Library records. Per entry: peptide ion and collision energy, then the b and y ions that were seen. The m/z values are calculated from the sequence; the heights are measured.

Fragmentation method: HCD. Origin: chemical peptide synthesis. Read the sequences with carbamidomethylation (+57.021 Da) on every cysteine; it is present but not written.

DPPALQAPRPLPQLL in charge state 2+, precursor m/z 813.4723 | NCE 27
132.10,"20" y1
213.09,"370" b2
245.19,"100" y2
310.14,"300" b3
373.24,"20" y3
381.18,"659" b4
470.30,"490" y4
494.26,"549" b5
578.83,"40" b11(2+)
622.32,"430" b6
627.35,"30" b12(2+)
680.43,"70" y6
691.38,"290" b13(2+)
693.36,"589" b7
707.43,"480" y13(2+)
747.92,"370" b14(2+)
755.96,"759" y14(2+)
836.54,"30" y7
933.59,"999" y8
946.51,"90" b9
1004.63,"749" y9
1132.68,"639" y10
1156.65,"320" b11
1245.77,"290" y11
1316.80,"140" y12
1381.76,"30" b13
1413.86,"340" y13

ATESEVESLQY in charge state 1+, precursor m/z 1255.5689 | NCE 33
173.09,"192" b2
182.08,"27" y1
302.13,"260" b3
310.14,"329" y2
389.17,"342" b4
423.22,"55" y3
518.21,"999" b5
617.28,"739" b6
746.32,"301" b7
833.35,"287" b8
946.44,"55" b9

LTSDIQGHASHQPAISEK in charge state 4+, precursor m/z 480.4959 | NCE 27
147.11,"110" y1
215.14,"300" b2
276.16,"20" y2
322.68,"180" y6(2+)
363.19,"110" y3
386.71,"20" y7(2+)
417.20,"30" b4
455.24,"30" y8(2+)
458.22,"190" b13(3+)
462.23,"20" b9(2+)
498.76,"40" y9(2+)
501.60,"130" y14(3+)
534.28,"80" y10(2+)
539.94,"160" y15(3+)
547.31,"40" y5
568.95,"999" y16(3+)
591.62,"70" b17(3+)
602.63,"729" y17(3+)
602.81,"110" y11(2+)
631.32,"410" y12(2+)
644.36,"639" y6
686.83,"380" b13(2+)
695.35,"270" y13(2+)
751.89,"190" y14(2+)
772.42,"40" y7
809.40,"240" y15(2+)
852.92,"90" y16(2+)
996.51,"20" y9
1067.55,"30" y10

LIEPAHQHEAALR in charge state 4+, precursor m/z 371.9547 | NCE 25
175.12,"83" y1
227.18,"83" b2
288.20,"50" y2
321.17,"100" y8(3+)
344.85,"33" y9(3+)
348.69,"50" y6(2+)
359.24,"150" y3
377.20,"749" y10(3+)
412.72,"33" y7(2+)
420.21,"17" y11(3+)
430.28,"266" y4
457.91,"50" y12(3+)
481.25,"300" y8(2+)
516.77,"150" y9(2+)
559.32,"150" y5
565.30,"999" y10(2+)
629.82,"33" y11(2+)
696.38,"67" y6
824.44,"50" y7

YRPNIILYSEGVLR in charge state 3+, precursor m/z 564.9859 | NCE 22
175.12,"50" y1
288.20,"70" y2
320.17,"30" b2
322.68,"130" b5(2+)
330.69,"80" y6(2+)
379.22,"450" b6(2+)
387.27,"60" y3
412.22,"310" y7(2+)
435.76,"539" b7(2+)
444.29,"519" y4
468.76,"130" y8(2+)
517.30,"330" b8(2+)
525.30,"40" y9(2+)
531.27,"80" b4
560.81,"120" b9(2+)
573.34,"360" y5
625.33,"30" b10(2+)
644.35,"999" b5
653.84,"40" b11(2+)
660.37,"909" y6
757.44,"739" b6
759.92,"10" b13(2+)
823.43,"999" y7
870.52,"559" b7
936.51,"709" y8
1033.58,"100" b8
1049.60,"20" y9
1120.61,"20" b9

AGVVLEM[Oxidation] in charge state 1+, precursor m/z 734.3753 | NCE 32
166.05,"949" y1
228.13,"999" b3
295.10,"410" y2
327.20,"749" b4
408.18,"519" y3
440.29,"190" b5
507.25,"150" y4
569.33,"70" b6

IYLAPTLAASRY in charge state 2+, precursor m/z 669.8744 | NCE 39
182.08,"10" y1
277.15,"999" b2
338.18,"30" y2
390.24,"140" b3
425.21,"30" y3
439.74,"30" y8(2+)
461.28,"10" b4
496.25,"60" y4
567.29,"130" y5
680.37,"130" y6
781.42,"100" y7
878.47,"639" y8
949.51,"220" y9
1062.59,"200" y10
1225.66,"30" y11